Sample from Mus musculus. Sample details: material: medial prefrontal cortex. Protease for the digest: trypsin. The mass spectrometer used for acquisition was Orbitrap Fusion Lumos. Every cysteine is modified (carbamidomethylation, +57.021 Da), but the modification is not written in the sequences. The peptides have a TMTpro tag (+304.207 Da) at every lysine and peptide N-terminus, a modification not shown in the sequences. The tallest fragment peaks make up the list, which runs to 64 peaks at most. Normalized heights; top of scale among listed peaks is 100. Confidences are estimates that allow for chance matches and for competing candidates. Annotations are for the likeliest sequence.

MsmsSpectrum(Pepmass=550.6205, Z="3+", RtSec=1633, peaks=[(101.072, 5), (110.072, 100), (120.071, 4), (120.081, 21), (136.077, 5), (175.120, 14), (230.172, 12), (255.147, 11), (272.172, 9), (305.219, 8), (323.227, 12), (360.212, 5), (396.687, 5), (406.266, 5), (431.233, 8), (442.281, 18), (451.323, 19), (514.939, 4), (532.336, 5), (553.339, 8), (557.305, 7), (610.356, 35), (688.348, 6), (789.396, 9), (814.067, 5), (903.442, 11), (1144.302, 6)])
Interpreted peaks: 175.120 [y1 +R], 272.172 [y2 +P], 442.281 [y4 +AV], 557.305 [y5 +D], 688.348 [y6 +M], 789.396 [y7 +T], 903.442 [y8 +N], 406.266 [b1 +T], 553.339 [b2 +F], 610.356 [b3 +G], 431.233 [b5++ +HN], 255.147 [y2-NH3], 110.072 [Imm-H], 120.081 [Imm-F]
Top hit: TFGHNTMDAVPR
Est. probability: 99%
Calculated monoisotopic mass: 1648.8316 Da
Mass error: +4.9 ppm
Share of listed intensity explained: 74%
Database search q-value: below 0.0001
Protein: Solute carrier family 12 member 2 (Slc12a2, P55012)
Precursor neutral mass: 1648.840 Da
Order not shown by the fragments: A9-V10